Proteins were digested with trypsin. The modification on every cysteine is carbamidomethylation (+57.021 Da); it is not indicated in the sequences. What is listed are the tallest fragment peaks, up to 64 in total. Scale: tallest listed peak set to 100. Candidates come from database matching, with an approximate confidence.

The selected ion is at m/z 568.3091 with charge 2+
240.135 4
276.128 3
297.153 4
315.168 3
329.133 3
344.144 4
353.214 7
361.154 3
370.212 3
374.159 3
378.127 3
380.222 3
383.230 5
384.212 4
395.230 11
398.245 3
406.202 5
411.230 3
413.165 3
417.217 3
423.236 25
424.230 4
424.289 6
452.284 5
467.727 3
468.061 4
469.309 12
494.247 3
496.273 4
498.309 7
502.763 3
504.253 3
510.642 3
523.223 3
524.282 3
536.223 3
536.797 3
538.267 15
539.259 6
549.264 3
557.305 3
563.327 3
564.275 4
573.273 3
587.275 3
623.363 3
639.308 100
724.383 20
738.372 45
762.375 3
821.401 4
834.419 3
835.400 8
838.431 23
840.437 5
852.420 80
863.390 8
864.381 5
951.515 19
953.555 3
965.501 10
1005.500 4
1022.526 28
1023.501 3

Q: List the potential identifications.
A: LGINVTDFTR
Match probability: 0.99

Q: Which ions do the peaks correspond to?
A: 639.308: y_5, 852.420: y_7, 738.372: y_6, 1022.526: y_9, 423.236: y_3, 538.267: y_4, 965.501: y_8, 835.400: y_7-NH3, 406.202: y_3-NH3, 1005.500: y_9-NH3, 502.763: y_9-H2O++, 380.222: b_4-H2O, 834.419: y_7-H2O, 315.168: int. NVT, 398.245: b_4

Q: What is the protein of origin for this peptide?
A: Myosin-9 (MYH9, P35579), residues 378 to 387.

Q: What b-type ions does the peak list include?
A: b4.

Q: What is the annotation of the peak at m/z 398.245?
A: The signal at m/z 398.245 corresponds to b_4, namely the first 4 residues (LGIN), charge 1+.